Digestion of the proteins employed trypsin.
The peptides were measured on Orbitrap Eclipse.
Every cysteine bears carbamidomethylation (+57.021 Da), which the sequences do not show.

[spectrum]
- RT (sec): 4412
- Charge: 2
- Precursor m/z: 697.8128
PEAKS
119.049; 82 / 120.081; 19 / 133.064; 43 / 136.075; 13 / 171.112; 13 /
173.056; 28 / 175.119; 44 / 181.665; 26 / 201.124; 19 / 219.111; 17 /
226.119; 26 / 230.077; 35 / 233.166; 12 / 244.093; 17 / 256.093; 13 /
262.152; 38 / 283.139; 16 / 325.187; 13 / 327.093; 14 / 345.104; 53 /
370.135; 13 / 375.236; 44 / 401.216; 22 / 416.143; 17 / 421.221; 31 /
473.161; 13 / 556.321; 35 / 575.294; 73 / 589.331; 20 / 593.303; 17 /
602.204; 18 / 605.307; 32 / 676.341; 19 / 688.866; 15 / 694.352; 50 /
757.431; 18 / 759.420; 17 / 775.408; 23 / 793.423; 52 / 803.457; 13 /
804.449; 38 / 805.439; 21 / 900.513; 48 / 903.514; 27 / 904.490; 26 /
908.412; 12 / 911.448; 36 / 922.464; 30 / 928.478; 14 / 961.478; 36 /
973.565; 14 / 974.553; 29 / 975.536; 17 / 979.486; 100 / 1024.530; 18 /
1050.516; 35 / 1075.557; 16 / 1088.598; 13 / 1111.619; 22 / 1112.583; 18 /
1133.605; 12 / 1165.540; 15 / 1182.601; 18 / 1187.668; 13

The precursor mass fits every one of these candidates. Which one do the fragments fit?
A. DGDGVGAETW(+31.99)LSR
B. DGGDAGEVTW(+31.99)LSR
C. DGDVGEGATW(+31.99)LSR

Result: B, DGGDAGEVTW(+31.99)LSR. Ion types: b and y; matched: 8 for A, 16 for B and 6 for C.

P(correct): 0.90
Annotated peaks:
mz,ion
173.056,b2
175.119,y1
201.124,internal VT
230.077,b3
244.093,internal GDA
262.152,y2
327.093,b4-H2O
345.104,b4
375.236,y3
416.143,b5
473.161,b6
575.294,y4-H2O
593.303,y4
602.204,b7
676.341,y5-H2O
694.352,y5
775.408,y6-H2O
793.423,y6
922.464,y7
961.478,y8-H2O
979.486,y8
1050.516,y9
1165.540,y10